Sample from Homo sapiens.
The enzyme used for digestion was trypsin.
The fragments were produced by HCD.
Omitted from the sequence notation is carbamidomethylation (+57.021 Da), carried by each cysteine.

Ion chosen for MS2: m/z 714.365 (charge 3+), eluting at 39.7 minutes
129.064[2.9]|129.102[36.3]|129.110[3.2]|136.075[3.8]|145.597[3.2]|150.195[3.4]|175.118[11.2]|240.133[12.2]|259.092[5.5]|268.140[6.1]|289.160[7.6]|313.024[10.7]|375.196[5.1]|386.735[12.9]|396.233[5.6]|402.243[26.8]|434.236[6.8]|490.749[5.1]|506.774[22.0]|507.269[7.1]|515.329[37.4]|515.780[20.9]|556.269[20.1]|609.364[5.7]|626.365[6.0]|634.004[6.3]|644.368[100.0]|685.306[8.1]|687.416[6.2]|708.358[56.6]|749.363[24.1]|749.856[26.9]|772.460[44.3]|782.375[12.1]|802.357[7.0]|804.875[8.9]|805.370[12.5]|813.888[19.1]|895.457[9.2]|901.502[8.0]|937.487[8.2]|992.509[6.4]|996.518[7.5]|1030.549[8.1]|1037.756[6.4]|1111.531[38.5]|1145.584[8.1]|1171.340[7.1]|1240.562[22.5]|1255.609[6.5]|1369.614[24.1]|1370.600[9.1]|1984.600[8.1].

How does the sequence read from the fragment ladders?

The precursor has m/z 714.365 and charge 3+, which gives a neutral mass of 2140.073 Da.

y ladder as read from the C-terminus, with water plus a proton (19.018) as the base:
y1 175.118: +156.100 = R
y2 289.160: +114.042 = N
y3 402.243: +113.083 = L/I
y4 515.329: +113.086 = L/I
y5 644.368: +129.039 = E
y6 772.460: +128.092 = K
y7 901.502: +129.042 = E
y8 1030.549: +129.047 = E
y9 1145.584: +115.035 = D
Mass difference, last y ion to MH+: 995.50 = a gap (residues unknown)

b series from the N-terminal end, starting value H+ (1.007):
b 268.140: +267.133 = a gap (residues unknown)
b 396.233: +128.093 = K
b 782.375: +386.142 = a gap (residues unknown)
b 895.457: +113.082 = L/I
b 996.518: +101.061 = T
b 1111.531: +115.013 = D
b 1240.562: +129.031 = E
b 1369.614: +129.052 = E

Combined: <gap 267.133>K<gap 386.142>LTDEEKELLNR. These steps give only the mass of each gap. Any L could be I.

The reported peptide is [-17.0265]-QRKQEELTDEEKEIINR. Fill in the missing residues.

- [-17.0265]-QR: calculated 267.133, observed 267.133
- QEE: calculated 386.144, observed 386.142
Whole peptide: calculated 2140.076 Da, measured 2140.073.

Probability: 0.99
Labelled peaks: 644.368 y(5) | 708.358 precursor-H2O+++ | 772.460 y(6) | 1111.531 b(9) | 515.329 y(4) | 402.243 y(3) | 749.363 b(12)++ | 1369.614 b(11) | 1240.562 b(10) | 506.774 y(8)-H2O++ | 515.780 y(8)++ | 556.269 b(9)++ | 813.888 b(13)++ | 386.735 y(6)++ | 805.370 b(13)-NH3++ | 782.375 b(6) | 175.118 y(1) | 895.457 b(7) | 804.875 b(13)-H2O++ | 937.487 y(15)++ | 685.306 b(11)++ | 1030.549 y(8) | 1145.584 y(9) | 901.502 y(7) | 289.160 y(2) | 996.518 b(8) | 507.269 b(4)-NH3 | 268.140 b(2) | 626.365 y(5)-H2O | 396.233 b(3) | 259.092 EE internal